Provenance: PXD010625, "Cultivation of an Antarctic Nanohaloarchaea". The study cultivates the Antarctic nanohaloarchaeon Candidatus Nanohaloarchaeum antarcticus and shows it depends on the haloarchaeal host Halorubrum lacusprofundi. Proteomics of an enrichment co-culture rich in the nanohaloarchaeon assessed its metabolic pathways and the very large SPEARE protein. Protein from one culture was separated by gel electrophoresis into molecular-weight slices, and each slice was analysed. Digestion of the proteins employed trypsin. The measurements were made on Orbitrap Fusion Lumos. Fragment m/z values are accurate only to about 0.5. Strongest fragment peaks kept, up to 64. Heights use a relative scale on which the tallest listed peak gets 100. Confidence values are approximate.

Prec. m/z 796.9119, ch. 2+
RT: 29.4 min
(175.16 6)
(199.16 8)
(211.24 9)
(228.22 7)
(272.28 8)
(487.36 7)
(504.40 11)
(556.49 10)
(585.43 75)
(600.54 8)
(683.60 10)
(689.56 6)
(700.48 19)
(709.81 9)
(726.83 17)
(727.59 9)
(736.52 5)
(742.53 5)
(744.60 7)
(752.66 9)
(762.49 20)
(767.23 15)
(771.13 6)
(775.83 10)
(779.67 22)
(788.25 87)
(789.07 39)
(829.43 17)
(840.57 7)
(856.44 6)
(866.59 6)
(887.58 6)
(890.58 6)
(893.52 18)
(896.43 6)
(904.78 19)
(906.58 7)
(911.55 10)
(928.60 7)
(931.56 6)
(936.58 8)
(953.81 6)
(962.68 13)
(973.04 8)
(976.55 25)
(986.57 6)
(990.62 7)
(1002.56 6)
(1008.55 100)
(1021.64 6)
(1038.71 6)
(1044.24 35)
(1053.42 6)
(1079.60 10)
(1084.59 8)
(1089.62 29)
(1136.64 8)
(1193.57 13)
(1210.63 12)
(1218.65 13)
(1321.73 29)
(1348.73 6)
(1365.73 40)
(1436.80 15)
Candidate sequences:
#1 ARFELFEDAGGKPR (high, 99%)
Modifications: none
Theoretical neutral mass: 1591.8107 Da
Intensity explained: 58%
Backbone bonds with an ion: 12 of 13
Precursor neutral mass: 1591.809 Da
Order not fixed by the main ion series: A1-R2
Annotated peaks: y(1) at 175.16, b(2)-NH3 at 211.24, b(2) at 228.22, y(2) at 272.28, b(4)-NH3 at 487.36, b(4) at 504.40, y(6) at 585.43, y(12) 2+ at 683.60, y(7) at 700.48, a(6) at 736.52, y(13)-H2O 2+ at 752.66, p-H2O 2+ at 788.25, y(8) at 829.43, b(7) at 893.52, y(9) at 976.55, b(8)-H2O at 990.62, b(8) at 1008.55, b(9) at 1079.60, y(10) at 1089.62, b(10) at 1136.64, b(11) at 1193.57, y(11) at 1218.65, b(12) at 1321.73, y(12)-NH3 at 1348.73, y(12) at 1365.73